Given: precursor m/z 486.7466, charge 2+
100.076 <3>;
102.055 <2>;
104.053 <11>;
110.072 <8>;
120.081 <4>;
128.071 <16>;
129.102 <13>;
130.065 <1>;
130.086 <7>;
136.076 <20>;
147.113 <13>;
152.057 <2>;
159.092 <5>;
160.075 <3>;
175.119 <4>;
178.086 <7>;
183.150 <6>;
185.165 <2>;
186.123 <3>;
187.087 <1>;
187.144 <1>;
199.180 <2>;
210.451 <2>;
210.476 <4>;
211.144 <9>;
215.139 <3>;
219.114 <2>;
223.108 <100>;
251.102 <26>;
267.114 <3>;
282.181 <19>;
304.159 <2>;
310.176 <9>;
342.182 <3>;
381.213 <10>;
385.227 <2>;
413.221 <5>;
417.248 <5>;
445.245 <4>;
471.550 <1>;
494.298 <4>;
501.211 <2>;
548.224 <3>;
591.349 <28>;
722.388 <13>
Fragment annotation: y1 +K 147.113, y2 +Y 310.176, y3 +A 381.213, y4 +L 494.298, y5 +P 591.349, y6 +M 722.388, b2 +SY 251.102, y1-H2O 129.102, y1-NH3 130.086, a2 223.108, int PL-CO 183.150, int PL 211.144, int PLA 282.181, int MPL 342.182, int MPLA 413.221, int PLAY 445.245, imm(M) 104.053, imm(Y) 136.076
Peptide call: SYMPLAYK
How sure: secure, 99%
Elemental formula: C46H69N9O12S
Precursor mass error: +0.0 ppm
From protein: Proline--tRNA ligase (proS, O31755)
Residues: 41-48
Species: Bacillus subtilis
Neutral mass: 971.479 Da
Termini: one end was not made by the enzyme

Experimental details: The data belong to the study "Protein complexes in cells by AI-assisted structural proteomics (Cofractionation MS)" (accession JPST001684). Origin (species): Bacillus subtilis subsp. subtilis str. 168. Conditions of this sample: strain: 168. The proteins underwent trypsin digestion. The spectra were recorded on Q Exactive.